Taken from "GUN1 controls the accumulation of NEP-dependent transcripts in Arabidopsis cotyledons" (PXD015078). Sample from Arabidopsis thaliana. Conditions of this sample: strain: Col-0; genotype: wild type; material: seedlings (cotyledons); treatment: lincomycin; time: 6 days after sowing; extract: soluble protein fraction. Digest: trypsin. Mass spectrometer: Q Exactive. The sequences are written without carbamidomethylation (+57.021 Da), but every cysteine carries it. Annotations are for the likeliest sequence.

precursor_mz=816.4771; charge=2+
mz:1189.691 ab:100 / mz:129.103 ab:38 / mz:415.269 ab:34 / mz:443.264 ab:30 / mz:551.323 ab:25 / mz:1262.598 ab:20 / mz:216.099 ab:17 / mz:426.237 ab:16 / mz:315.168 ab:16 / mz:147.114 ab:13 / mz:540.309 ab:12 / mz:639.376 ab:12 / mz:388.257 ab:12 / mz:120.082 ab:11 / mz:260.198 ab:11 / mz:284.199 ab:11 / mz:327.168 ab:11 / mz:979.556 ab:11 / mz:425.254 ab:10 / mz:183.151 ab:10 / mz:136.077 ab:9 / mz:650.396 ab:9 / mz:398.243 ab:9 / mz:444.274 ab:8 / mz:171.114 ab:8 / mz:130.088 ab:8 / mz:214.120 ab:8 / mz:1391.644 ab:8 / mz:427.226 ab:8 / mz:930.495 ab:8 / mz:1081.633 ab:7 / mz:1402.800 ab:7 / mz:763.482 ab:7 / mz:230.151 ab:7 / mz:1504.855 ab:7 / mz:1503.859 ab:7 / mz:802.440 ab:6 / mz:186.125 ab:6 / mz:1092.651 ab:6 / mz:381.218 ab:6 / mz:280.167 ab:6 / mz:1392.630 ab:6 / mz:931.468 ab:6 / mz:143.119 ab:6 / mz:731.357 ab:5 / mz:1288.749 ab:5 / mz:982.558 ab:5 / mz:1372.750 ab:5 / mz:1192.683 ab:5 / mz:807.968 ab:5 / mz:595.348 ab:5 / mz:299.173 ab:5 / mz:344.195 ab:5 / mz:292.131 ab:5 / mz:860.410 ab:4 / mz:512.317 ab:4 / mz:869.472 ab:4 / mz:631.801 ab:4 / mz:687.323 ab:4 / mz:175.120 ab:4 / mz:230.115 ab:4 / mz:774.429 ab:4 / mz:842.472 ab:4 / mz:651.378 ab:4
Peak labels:
| m/z | ion |
|---|---|
| 147.114 | y1 |
| 260.198 | y2 |
| 388.257 | y4 |
| 551.323 | y5 |
| 650.396 | y6 |
| 763.482 | y7 |
| 979.556 | y9 |
| 1092.651 | y10 |
| 1189.691 | y11 |
| 595.348 | y11++ |
| 1288.749 | y12 |
| 1402.800 | y13 |
| 1503.859 | y14 |
| 230.151 | b2 |
| 344.195 | b3 |
| 443.264 | b4 |
| 540.309 | b5 |
| 869.472 | b8 |
| 982.558 | b9 |
| 1081.633 | b10 |
| 1372.750 | b13 |
| 129.103 | y1-H2O |
| 130.088 | y1-NH3 |
| 327.168 | b3-NH3 |
| 425.254 | b4-H2O |
| 426.237 | b4-NH3 |
| 415.269 | a4 |
| 807.968 | parent-NH3++ |
| 186.125 | internal-NV-CO |
| 214.120 | internal-NV |
| 216.099 | internal-TN |
| 292.131 | internal-YGA |
| 315.168 | internal-TNV |
| 639.376 | internal-PLSELV |
| 136.077 | Y immonium |
| 1504.855 | y14 M+1 |
Proposed peptide: KTNVPLSELVYGALK
Chance of being right: 99%
Elemental formula: C75H126N18O22 | Theoretical neutral mass: 1630.9294 Da | Cleavages seen: 12 of 14 | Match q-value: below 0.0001 | Stretches of unproven order: S7-E8, G12-A13